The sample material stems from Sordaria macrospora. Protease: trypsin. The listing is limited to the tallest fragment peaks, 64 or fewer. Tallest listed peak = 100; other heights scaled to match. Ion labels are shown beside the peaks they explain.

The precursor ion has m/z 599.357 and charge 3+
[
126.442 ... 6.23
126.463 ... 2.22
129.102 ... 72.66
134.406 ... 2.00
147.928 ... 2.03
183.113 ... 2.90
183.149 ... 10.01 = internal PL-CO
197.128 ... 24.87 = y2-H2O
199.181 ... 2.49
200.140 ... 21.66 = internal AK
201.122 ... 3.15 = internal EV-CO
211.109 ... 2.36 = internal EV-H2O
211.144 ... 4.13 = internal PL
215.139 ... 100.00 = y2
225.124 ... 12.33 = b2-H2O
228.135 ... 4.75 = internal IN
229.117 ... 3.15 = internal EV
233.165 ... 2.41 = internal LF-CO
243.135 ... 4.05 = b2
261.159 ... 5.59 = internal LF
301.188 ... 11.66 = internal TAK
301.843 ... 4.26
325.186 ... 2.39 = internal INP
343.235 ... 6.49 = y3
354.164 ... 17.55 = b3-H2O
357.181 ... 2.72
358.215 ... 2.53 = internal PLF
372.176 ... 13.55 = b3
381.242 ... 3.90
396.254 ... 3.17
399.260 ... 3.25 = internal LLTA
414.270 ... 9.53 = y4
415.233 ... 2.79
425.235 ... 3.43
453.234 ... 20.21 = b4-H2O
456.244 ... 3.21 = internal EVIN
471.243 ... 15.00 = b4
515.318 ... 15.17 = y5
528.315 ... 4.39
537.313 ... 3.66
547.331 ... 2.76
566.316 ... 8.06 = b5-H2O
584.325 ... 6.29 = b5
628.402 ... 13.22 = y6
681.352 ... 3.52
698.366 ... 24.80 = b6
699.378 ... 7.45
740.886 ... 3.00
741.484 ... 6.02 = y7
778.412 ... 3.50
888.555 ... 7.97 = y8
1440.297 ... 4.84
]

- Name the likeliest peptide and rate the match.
    EIEVINPLFLLTAKPV, very high

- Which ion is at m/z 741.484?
  Ion: y7. m/z: 741.484. Corresponds to the last 7 residues (LLTAKPV), charge 1+.

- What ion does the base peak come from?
  m/z 215.139 represents y2, namely the last 2 residues (PV), charge 1+.

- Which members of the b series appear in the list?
  b2, b3, b4, b5 and b6.